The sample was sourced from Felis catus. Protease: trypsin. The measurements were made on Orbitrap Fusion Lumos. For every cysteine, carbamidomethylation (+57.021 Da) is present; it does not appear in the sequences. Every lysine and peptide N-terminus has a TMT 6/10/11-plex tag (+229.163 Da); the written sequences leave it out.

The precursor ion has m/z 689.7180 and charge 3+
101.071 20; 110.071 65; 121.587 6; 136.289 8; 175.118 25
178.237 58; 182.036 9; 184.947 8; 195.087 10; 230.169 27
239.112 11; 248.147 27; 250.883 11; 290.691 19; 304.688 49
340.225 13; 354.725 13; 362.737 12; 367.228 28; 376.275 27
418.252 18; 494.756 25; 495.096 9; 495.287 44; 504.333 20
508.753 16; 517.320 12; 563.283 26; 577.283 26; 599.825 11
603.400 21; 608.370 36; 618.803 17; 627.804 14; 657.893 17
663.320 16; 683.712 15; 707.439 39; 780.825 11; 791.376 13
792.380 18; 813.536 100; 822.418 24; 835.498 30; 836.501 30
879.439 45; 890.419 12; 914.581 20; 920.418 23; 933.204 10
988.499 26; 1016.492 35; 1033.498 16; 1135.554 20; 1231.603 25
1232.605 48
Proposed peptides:
- ESTFQGHHTPIVQK: 0.99
Mods: only the fixed ones | Formula: C87[13C]8H149N23[15N]2O26 | Calculated monoisotopic mass: 2066.1315 Da | Precursor error: +0.3 ppm | Bond coverage: 8 of 13 | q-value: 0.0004 | Order not shown by the fragments: E1-Q5, P10-I11
Fragment assignments: 813.536 (y5) | 110.071 (Imm-H) | 879.439 (b6) | 1016.492 (b7) | 376.275 (y1) | 230.169 (intact tag) | 988.499 (a7) | 577.283 (b8^2) | 822.418 (b5) | 603.400 (y3) | 914.581 (y6) | 504.333 (y2) | 1135.554 (b8-H2O) | 101.071 (Imm-Q) | 418.252 (a2) | 618.803 (b9-H2O^2) | 508.753 (b7^2) | 683.712 (precursor-H2O^3) | 627.804 (b9^2) | 517.320 (y7-H2O^2)